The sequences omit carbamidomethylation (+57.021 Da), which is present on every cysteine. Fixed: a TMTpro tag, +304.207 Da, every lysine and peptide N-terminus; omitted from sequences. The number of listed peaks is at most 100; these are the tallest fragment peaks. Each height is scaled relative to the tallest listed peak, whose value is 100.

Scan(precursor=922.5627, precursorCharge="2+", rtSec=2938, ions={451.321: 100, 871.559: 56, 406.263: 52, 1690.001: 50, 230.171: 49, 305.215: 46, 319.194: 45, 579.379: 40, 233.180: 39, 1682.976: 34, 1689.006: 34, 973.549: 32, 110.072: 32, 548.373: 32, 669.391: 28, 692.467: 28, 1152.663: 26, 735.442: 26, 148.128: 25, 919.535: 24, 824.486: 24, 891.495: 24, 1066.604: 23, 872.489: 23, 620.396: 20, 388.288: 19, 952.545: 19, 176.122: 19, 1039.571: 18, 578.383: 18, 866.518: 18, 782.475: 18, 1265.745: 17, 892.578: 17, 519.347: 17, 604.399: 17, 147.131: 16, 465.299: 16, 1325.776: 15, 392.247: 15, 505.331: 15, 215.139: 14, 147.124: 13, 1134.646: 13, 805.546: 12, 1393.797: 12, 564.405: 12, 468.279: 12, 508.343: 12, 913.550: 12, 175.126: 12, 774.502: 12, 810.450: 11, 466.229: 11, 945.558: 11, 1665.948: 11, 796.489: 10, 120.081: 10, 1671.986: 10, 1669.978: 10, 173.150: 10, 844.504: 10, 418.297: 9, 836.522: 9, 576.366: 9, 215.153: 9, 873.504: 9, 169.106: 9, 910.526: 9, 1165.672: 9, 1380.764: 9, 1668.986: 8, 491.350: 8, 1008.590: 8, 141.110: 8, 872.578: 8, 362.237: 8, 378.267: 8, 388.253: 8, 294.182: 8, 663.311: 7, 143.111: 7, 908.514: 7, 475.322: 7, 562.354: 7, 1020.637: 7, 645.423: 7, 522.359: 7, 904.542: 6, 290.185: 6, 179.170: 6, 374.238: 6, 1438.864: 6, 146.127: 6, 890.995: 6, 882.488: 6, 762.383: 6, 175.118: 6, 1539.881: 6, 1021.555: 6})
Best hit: TITGFQSLIQK
Estimated confidence: firm, 99%
PTMs: only the fixed ones | Error: +2.4 ppm | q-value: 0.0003 | Protein match: Myotubularin-related protein 10 (MTMR10, Q9NXD2) | Taxon: Homo sapiens | Measured neutral mass: 1843.111 Da | Order not shown by the fragments: G4-F5
Matched peaks: 451.321 is y1, 579.379 is y2, 692.467 is y3, 805.546 is y4, 892.578 is y5, 1020.637 is y6, 1325.776 is y9, 1438.864 is y10, 406.263 is b1, 519.347 is b2, 620.396 is b3, 824.486 is b5, 952.545 is b6, 1039.571 is b7, 1152.663 is b8, 1265.745 is b9, 1393.797 is b10, 562.354 is y2-NH3, 1021.555 is b7-H2O, 1134.646 is b8-H2O, 378.267 is a1, 491.350 is a2, 796.489 is a5, 913.550 is parent-H2O^2, 120.081 is Imm-F, 305.215 is intact tag

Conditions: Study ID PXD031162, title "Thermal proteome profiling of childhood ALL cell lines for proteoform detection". The sample is from Homo sapiens. Sample details: material: cells; health: childhood B cell precursor acute lymphoblastic leukemia; extract: soluble protein after heat treatment; fraction: 57. The protease here was trypsin. Fragment spectra were generated by HCD and measured on Q Exactive HF.